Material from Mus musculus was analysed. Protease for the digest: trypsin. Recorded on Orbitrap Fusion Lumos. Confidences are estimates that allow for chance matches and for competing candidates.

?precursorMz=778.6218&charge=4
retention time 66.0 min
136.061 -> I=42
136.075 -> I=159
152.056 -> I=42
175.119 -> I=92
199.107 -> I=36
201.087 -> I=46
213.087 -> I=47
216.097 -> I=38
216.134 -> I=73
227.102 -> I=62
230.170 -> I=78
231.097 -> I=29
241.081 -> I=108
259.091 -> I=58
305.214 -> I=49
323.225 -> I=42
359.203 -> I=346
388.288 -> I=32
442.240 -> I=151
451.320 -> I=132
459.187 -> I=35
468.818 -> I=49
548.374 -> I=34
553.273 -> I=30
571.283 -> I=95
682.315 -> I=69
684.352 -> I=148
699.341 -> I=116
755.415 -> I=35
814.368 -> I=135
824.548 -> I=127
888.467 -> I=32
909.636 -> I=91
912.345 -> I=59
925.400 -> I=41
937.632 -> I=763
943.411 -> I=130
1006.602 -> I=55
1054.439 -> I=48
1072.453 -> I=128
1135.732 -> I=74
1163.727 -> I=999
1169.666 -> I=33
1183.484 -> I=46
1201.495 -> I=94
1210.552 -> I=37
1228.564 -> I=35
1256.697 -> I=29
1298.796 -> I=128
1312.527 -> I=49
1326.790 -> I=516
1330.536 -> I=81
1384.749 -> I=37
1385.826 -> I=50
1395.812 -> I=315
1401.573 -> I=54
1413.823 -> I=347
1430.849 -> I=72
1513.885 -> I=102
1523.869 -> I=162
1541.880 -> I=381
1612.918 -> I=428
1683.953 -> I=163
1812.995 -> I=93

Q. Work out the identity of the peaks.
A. 175.119 y(1) | 359.203 y(3) | 912.345 y(7) | 824.548 b(2) | 937.632 b(3) | 1163.727 b(5) | 1326.790 b(6) | 1413.823 b(7) | 1541.880 b(8) | 1612.918 b(9) | 1683.953 b(10) | 1812.995 b(11) | 442.240 y(4)-H3PO4 | 571.283 y(5)-H3PO4 | 699.341 y(6)-H3PO4 | 814.368 y(7)-H3PO4 | 943.411 y(8)-H3PO4 | 1072.453 y(9)-H3PO4 | 1201.495 y(10)-H3PO4 | 1330.536 y(11)-H3PO4 | 1401.573 y(12)-H3PO4 | 1395.812 b(7)-H2O | 1523.869 b(8)-H2O | 909.636 a(3) | 1135.732 a(5) | 1298.796 a(6) | 1385.826 a(7) | 1513.885 a(8) | 199.107 int(PE-CO) | 201.087 int(AE) | 216.097 int(SQ) | 227.102 int(PE) | 231.097 int(EE-CO) | 241.081 int(EE-H2O) | 259.091 int(EE) | 136.075 immonium Y | 305.214 whole tag

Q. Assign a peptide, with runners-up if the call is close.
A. [TMTpro]-SK[TMTpro]LPEYSQAAEEEEDQET[Phospho]PSR
Match confidence: 0.98

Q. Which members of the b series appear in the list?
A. b2, b3, b5, b6, b7, b8, b9, b10 and b11.

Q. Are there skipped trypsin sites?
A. Missed after K2; count 1.

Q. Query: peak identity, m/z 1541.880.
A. Assignment for m/z 1541.880: b(8), i.e. the first 8 residues (SKLPEYSQ), charge 1+.